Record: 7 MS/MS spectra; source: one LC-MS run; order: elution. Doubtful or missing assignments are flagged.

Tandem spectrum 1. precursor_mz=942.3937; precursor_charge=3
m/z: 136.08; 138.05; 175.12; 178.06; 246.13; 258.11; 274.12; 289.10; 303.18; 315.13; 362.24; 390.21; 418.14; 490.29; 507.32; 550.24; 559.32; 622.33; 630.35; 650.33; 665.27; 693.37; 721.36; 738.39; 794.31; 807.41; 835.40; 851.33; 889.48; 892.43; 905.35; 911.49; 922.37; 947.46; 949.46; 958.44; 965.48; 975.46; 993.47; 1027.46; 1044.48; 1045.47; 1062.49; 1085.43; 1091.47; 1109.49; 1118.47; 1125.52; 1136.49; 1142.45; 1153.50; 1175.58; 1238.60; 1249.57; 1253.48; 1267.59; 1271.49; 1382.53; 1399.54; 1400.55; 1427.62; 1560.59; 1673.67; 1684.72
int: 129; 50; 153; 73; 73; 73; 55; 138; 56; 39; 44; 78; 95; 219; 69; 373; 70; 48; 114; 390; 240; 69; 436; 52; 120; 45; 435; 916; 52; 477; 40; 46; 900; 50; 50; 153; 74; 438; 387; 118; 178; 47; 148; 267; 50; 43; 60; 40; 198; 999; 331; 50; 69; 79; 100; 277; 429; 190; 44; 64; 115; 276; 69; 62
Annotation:
- 175.12: y(1)+ +R
- 303.18: y(2)+ +Q
- 390.21: y(3)+ +S
- 550.24: y(4)+ +C(cam)
- 665.27: y(5)+ +D
- 794.31: y(6)+ +E
- 851.33: y(7)+ +G
- 922.37: y(8)+ +A
- 1085.43: y(9)+ +Y
- 1142.45: y(10)+ +G
- 1271.49: y(11)+ +E
- 362.24: b(1)+ +(tmtpro)-G
- 490.29: b(2)+ +Q
- 650.33: b(3)+ +C(cam)
- 721.36: b(4)+ +A
- 835.40: b(5)+ +N
- 892.43: b(6)+ +G
- 993.47: b(7)+ +T
- 1153.50: b(8)+ +C(cam)
- 905.35: y(8)-NH3+
- 1253.48: y(11)-H2O+
- 1382.53: y(12)-NH3+
- 975.46: b(7)-H2O+
- 1136.49: b(8)-NH3+
- 1249.57: b(9)-NH3+
- 622.33: a(3)+
- 693.37: a(4)+
- 807.41: a(5)+
- 965.48: a(7)+
- 246.13: int(C(cam)L-CO)
- 258.11: int(QE)
- 274.12: int(C(cam)L)
- 289.10: int(QC(cam))
- 315.13: int(QEG)
- 418.14: int(C(cam)QE)
- 136.08: immonium Y
Shortlist:
1) (tmtpro)-GQC(cam)ANGTC(cam)LC(cam)QEGYAGEDC(cam)SQR	0.99
Mods: a TMTpro tag on the N-terminus, carbamidomethylation on C3, carbamidomethylation on C8, carbamidomethylation on C10 and carbamidomethylation on C19
Elemental formula: C103[13C]7H174N34[15N]2O43S4
Source protein: Tenascin-R (Tnr, Q05546)
Position in protein: 274-295
Taxon: Rattus norvegicus
Precursor neutral mass: 2824.159 Da

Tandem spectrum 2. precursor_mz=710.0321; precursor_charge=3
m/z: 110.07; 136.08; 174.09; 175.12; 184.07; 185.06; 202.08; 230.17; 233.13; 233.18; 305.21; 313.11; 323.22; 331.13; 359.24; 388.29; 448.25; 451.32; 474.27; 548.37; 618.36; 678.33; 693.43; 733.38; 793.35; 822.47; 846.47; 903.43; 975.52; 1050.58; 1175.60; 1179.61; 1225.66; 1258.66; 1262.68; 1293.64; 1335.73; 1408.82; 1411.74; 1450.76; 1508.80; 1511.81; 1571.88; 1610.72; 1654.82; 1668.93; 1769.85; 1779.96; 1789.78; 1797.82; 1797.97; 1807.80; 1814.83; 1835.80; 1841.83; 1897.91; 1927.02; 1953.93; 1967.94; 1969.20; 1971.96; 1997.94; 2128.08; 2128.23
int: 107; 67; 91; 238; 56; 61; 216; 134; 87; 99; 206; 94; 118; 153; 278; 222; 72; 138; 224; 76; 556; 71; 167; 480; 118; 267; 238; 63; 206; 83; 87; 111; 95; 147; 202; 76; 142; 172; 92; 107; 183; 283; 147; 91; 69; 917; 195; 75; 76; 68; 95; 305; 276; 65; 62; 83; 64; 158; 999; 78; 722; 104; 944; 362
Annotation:
- 175.12: y(1)+ +R
- 359.24: y(3)+ +LA
- 474.27: y(4)+ +D
- 903.43: y(7)+ +WQD
- 1335.73: y(8)+ +K(tmtpro)
- 1450.76: y(9)+ +D
- 678.33: b(3)+ +(tmtpro)-EED
- 793.35: b(4)+ +D
- 1225.66: b(5)+ +K(tmtpro)
- 1411.74: b(6)+ +W
- 1654.82: b(8)+ +QD
- 1769.85: b(9)+ +D
- 2128.08: parent+
- 305.21: whole tag
Shortlist:
1) (tmtpro)-EEDDK(tmtpro)WQDDLAR	0.90
Mods: a TMTpro tag on the N-terminus and a TMTpro tag on K5
Elemental formula: C79[13C]14H144N20[15N]4O32
Source protein: LIM and calponin homology domains 1 (Limch1, A0A8I5XVC5)
Position in protein: 809-820
Taxon: Rattus norvegicus
Precursor neutral mass: 2127.074 Da

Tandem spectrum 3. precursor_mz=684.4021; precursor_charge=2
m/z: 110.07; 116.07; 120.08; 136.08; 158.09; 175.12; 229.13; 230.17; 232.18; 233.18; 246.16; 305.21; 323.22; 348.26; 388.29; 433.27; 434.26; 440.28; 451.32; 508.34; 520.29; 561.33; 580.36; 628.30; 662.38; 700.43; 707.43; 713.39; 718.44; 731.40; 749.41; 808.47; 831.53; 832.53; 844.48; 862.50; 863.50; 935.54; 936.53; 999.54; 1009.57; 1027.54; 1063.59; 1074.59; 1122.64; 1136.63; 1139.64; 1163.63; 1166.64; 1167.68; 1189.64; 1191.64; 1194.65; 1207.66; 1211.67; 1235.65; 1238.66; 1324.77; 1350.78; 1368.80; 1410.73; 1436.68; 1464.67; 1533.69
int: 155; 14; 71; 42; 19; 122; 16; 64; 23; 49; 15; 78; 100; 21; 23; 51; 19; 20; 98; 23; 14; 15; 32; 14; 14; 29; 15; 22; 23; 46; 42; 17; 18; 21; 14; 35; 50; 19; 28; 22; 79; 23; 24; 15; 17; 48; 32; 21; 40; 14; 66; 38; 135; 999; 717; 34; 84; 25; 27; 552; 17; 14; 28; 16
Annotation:
- 175.12: y(1)+ +R
- 246.16: y(2)+ +A
- 935.54: y(8)+
- 433.27: b(1)+ +(tmtpro)-Q
- 561.33: b(2)+ +Q
- 662.38: b(3)+ +T
- 749.41: b(4)+ +S
- 862.50: b(5)+ +L
- 1009.57: b(6)+ +F
- 1122.64: b(7)+ +I
- 158.09: y(1)-NH3+
- 229.13: y(2)-NH3+
- 731.40: b(4)-H2O+
- 844.48: b(5)-H2O+
- 120.08: immonium F
- 305.21: whole tag
Shortlist:
1) (tmtpro)-QQTSLFIAR	0.90
Mods: a TMTpro tag on the N-terminus
Elemental formula: C55[13C]7H103N15[15N]2O17
Source protein: Cytoskeleton-associated protein 5 (Ckap5, A0A8I6ALB1)
Position in protein: 414-422
Taxon: Rattus norvegicus
Precursor neutral mass: 1366.790 Da

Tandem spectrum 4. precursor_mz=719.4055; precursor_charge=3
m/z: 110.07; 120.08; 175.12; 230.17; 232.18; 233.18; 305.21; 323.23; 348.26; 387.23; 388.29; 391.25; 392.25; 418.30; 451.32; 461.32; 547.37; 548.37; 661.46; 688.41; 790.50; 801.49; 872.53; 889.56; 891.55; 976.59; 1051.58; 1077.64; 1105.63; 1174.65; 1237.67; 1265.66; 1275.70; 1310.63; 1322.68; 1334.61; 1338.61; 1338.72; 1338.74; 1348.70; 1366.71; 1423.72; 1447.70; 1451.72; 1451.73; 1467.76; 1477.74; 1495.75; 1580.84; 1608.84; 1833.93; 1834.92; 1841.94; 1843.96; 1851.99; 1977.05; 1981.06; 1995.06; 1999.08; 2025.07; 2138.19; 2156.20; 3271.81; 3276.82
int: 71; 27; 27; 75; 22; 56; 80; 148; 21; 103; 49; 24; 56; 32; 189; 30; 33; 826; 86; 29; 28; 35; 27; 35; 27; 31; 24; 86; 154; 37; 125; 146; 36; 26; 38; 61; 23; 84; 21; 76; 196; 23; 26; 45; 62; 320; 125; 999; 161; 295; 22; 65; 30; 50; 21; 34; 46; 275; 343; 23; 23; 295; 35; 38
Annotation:
- 451.32: y(1)+ +K(tmtpro)
- 548.37: y(2)+ +P
- 661.46: y(3)+ +L
- 790.50: y(4)+ +E
- 891.55: y(5)+ +T
- 1051.58: y(6)+ +C(cam)
- 461.32: b(1)+ +(tmtpro)-R
- 889.56: b(5)+
- 976.59: b(6)+ +S
- 1105.63: b(7)+ +E
- 1265.66: b(8)+ +C(cam)
- 1366.71: b(9)+ +T
- 1495.75: b(10)+ +E
- 1608.84: b(11)+ +L
- 1580.84: y(11)-H2O+
- 688.41: b(3)-NH3+
- 801.49: b(4)-NH3+
- 872.53: b(5)-NH3+
- 1348.70: b(9)-H2O+
- 1477.74: b(10)-H2O+
- 1077.64: a(7)+
- 1237.67: a(8)+
- 1338.72: a(9)+
- 1467.76: a(10)+
- 2156.20: parent+
- 120.08: immonium F
- 305.21: whole tag
Shortlist:
1) (tmtpro)-RPFLASEC(cam)TELPK(tmtpro)	0.99
Mods: a TMTpro tag on the N-terminus, carbamidomethylation on C8 and a TMTpro tag on K13
Elemental formula: C84[13C]14H160N20[15N]4O27S
Precursor neutral mass: 2155.195 Da

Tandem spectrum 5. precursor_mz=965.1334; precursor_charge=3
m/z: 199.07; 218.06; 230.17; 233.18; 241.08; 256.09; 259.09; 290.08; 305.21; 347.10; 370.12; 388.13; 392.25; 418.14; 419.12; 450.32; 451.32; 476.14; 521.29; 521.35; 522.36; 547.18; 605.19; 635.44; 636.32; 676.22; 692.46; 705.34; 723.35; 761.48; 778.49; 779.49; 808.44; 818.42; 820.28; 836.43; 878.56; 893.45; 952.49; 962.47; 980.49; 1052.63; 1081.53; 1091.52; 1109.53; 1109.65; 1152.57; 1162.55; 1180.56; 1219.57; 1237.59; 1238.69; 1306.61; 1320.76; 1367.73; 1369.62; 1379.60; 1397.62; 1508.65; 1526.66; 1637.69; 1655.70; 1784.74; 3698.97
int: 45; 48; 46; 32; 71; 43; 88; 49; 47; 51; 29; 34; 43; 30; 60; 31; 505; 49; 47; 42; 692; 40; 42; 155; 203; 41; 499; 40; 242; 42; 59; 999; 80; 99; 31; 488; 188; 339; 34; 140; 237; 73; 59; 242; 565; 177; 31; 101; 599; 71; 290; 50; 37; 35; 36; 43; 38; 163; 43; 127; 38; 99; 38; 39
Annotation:
- 451.32: y(1)+ +K(tmtpro)
- 522.36: y(2)+ +A
- 635.44: y(3)+ +L
- 692.46: y(4)+ +G
- 779.49: y(5)+ +S
- 878.56: y(6)+ +V
- 1052.63: y(8)+ +SS
- 1109.65: y(9)+ +G
- 1238.69: y(10)+ +E
- 1367.73: y(11)+ +E
- 392.25: b(1)+ +(tmtpro)-S
- 521.29: b(2)+ +E
- 636.32: b(3)+ +D
- 723.35: b(4)+ +S
- 836.43: b(5)+ +L
- 893.45: b(6)+ +G
- 980.49: b(7)+ +S
- 1109.53: b(8)+ +E
- 1180.56: b(9)+ +A
- 1237.59: b(10)+ +G
- 1397.62: b(11)+ +C(cam)
- 1526.66: b(12)+ +E
- 1655.70: b(13)+ +E
- 1784.74: b(14)+ +E
- 761.48: y(5)-H2O+
- 705.34: b(4)-H2O+
- 818.42: b(5)-H2O+
- 962.47: b(7)-H2O+
- 1091.52: b(8)-H2O+
- 1162.55: b(9)-H2O+
- 1219.57: b(10)-H2O+
- 1379.60: b(11)-H2O+
- 1508.65: b(12)-H2O+
- 1637.69: b(13)-H2O+
- 808.44: a(5)+
- 952.49: a(7)+
- 1081.53: a(8)+
- 1152.57: a(9)+
- 1369.62: a(11)+
- 218.06: int(GC(cam))
- 241.08: int(EE-H2O)
- 259.09: int(EE)
- 290.08: int(C(cam)E)
- 347.10: int(GC(cam)E)
- 370.12: int(EEE-H2O)
- 388.13: int(EEE)
- 418.14: int(EAGC(cam))
- 419.12: int(C(cam)EE)
- 476.14: int(GC(cam)EE)
- 305.21: whole tag
Shortlist:
1) (tmtpro)-SEDSLGSEAGC(cam)EEEGSSVSGLAK(tmtpro)	0.99
Mods: a TMTpro tag on the N-terminus, carbamidomethylation on C11 and a TMTpro tag on K23
Elemental formula: C105[13C]14H195N27[15N]4O49S
Precursor neutral mass: 2892.378 Da

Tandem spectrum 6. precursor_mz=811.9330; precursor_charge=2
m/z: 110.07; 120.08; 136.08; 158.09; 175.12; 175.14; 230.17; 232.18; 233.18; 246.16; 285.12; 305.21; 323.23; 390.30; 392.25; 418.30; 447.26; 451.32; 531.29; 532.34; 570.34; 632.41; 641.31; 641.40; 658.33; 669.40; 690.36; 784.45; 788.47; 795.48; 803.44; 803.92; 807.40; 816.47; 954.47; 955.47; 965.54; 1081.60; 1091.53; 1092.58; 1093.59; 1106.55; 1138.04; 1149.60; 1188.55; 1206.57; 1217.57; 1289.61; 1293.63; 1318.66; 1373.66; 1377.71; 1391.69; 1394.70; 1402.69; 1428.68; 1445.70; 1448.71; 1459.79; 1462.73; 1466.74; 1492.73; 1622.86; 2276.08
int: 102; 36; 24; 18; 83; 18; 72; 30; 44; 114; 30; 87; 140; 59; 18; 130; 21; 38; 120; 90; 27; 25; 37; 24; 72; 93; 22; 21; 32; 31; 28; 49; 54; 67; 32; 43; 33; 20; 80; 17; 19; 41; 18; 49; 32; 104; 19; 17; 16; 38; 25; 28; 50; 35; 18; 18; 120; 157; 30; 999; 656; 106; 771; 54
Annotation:
- 175.12: y(1)+ +R
- 246.16: y(2)+ +A
- 531.29: y(5)+ +GVE
- 807.40: y(7)+ +FE
- 954.47: y(8)+ +F
- 1091.53: y(9)+ +H
- 418.30: b(1)+ +(tmtpro)-L
- 532.34: b(2)+ +N
- 669.40: b(3)+ +H
- 816.47: b(4)+ +F
- 1092.58: b(6)+ +FE
- 1149.60: b(7)+ +G
- 1377.71: b(9)+ +VE
- 158.09: y(1)-NH3+
- 1188.55: y(10)-NH3+
- 390.30: a(1)+
- 641.40: a(3)+
- 788.47: a(4)+
- 1622.86: parent+
- 110.07: immonium H
- 120.08: immonium F
- 305.21: whole tag
- 1093.59: b(6)+ iso1
Shortlist:
1) (tmtpro)-LNHFFEGVEAR	0.99
Mods: a TMTpro tag on the N-terminus
Elemental formula: C68[13C]7H112N18[15N]2O20
Source protein: Exocyst complex component 1 (Exoc1, A0A8I5ZLJ5)
Position in protein: 803-813
Taxon: Rattus norvegicus
Precursor neutral mass: 1621.851 Da

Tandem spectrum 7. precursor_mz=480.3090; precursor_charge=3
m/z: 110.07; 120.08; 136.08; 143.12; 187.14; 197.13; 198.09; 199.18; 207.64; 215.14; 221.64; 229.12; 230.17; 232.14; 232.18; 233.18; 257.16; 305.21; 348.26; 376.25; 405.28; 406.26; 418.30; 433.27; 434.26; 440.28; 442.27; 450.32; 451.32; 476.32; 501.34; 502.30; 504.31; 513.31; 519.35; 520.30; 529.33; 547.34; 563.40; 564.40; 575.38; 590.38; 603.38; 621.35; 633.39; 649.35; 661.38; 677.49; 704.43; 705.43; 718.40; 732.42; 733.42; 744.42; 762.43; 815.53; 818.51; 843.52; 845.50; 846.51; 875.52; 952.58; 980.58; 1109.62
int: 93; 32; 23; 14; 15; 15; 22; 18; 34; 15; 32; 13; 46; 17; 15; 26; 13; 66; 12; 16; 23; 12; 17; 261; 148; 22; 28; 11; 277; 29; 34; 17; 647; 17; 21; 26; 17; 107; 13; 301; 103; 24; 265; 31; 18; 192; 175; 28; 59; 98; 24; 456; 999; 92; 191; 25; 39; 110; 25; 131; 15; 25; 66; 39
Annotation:
- 451.32: y(1)+ +K(tmtpro)
- 564.40: y(2)+ +L
- 677.49: y(3)+ +I
- 434.26: b(1)+ +(tmtpro)-E
- 547.34: b(2)+ +I
- 661.38: b(3)+ +N
- 762.43: b(4)+ +T
- 875.52: b(5)+ +I
- 529.33: b(2)-H2O+
- 744.42: b(4)-H2O+
- 406.26: a(1)+
- 519.35: a(2)+
- 633.39: a(3)+
- 305.21: whole tag
Shortlist:
1) (tmtpro)-EINTILK(tmtpro)	0.50
2) (tmtpro)-GASEIILK(tmtpro)	0.20
3) (tmtpro)-GASEILLK(tmtpro)	0.15
Precursor neutral mass: 1437.905 Da

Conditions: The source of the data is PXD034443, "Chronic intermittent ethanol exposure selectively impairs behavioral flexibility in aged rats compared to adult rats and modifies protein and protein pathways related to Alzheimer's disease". The sample material stems from Rattus norvegicus. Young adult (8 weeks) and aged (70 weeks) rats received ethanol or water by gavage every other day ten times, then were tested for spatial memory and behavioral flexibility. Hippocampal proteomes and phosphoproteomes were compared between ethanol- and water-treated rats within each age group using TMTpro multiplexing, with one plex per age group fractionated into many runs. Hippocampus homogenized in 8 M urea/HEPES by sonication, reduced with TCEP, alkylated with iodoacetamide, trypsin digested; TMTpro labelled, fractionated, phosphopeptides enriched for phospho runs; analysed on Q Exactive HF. Conditions of this sample: material: hippocampus; time: aged (70 weeks old at start); tmt mix: ethanol gavage and water gavage rats; fraction: 8. The protein sample was treated with trypsin for digestion. What were the spectra measured on? Q Exactive HF.